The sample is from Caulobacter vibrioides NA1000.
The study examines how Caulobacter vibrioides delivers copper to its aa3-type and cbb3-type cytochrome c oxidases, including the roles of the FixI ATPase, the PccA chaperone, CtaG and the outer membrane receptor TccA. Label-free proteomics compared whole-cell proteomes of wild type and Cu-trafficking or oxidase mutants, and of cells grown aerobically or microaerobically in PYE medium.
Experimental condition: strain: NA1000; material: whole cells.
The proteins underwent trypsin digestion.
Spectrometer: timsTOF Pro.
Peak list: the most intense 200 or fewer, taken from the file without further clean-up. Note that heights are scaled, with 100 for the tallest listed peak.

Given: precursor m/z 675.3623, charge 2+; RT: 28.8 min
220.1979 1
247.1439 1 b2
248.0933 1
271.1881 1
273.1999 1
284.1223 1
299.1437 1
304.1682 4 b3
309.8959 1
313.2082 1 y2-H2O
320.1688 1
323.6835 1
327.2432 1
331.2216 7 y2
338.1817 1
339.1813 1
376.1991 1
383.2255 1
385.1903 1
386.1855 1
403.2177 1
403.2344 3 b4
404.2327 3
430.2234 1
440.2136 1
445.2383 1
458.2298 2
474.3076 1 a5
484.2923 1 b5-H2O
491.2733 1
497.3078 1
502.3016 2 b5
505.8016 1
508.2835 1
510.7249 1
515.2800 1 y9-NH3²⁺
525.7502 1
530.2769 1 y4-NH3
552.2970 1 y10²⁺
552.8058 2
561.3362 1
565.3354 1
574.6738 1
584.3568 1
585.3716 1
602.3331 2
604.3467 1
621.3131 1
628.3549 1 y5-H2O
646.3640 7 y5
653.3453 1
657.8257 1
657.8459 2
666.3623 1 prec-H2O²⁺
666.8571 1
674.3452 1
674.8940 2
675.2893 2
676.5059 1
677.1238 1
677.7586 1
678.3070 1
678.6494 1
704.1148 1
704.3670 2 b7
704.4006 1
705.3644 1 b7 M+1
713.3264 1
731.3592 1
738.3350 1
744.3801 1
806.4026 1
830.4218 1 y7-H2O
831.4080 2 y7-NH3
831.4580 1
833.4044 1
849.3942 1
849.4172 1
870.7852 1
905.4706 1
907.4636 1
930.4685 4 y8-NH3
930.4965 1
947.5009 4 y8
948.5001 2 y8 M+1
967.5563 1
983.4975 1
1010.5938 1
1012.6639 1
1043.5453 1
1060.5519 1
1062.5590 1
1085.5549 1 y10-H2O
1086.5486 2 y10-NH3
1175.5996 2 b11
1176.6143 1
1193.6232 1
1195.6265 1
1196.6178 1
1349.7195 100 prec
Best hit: FVGVVSDVTDRR
Certainty: 0.99
Modifications: none
Elemental formula: C58H96N18O19
Explained intensity: 70%
Bond coverage: 7 of 11
From protein: histidine kinase (CCNA_00879, A0A0H3C6I8)
Organism: Caulobacter vibrioides
Order not shown by the fragments: F1-V2, S6-D7, V8-D10